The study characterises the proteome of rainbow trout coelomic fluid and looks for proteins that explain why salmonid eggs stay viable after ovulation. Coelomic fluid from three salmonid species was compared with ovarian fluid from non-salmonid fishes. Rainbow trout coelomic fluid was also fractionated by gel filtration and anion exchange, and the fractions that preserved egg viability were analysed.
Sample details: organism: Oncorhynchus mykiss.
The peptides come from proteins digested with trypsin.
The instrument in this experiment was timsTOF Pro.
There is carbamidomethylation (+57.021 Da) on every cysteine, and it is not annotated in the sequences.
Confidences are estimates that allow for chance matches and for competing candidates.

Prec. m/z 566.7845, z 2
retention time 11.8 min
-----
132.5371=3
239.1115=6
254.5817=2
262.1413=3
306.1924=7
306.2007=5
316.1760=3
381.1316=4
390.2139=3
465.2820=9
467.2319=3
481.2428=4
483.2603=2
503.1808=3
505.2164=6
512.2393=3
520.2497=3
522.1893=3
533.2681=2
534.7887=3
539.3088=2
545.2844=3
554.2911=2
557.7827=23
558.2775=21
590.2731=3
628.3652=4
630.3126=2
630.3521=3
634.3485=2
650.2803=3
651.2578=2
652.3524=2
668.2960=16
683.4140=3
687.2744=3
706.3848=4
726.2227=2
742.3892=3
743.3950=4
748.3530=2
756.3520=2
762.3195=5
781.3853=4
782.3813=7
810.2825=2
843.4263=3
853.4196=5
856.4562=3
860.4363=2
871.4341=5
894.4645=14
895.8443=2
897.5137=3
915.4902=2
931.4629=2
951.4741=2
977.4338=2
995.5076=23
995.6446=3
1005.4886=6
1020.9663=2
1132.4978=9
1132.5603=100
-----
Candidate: HTLIYNEDK [99%]
Elemental formula: C50H77N13O17 | Theoretical neutral mass: 1131.5560 Da | Precursor mass error: -1.4 ppm | Intensity explained: 61% | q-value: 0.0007 | Measured neutral mass: 1131.554 Da | Order not shown by the fragments: D8-K9
Ions assigned:
precursor: 1132.5603
precursor-H2O(2+): 557.7827
y8: 995.5076
precursor-NH3(2+): 558.2775
y5: 668.2960
y7: 894.4645
b4: 465.2820
y4: 505.2164
b2: 239.1115
b7-H2O: 853.4196
b7: 871.4341
y6: 781.3853
y5-H2O: 650.2803
b6: 742.3892
y2: 262.1413
y5-NH3: 651.2578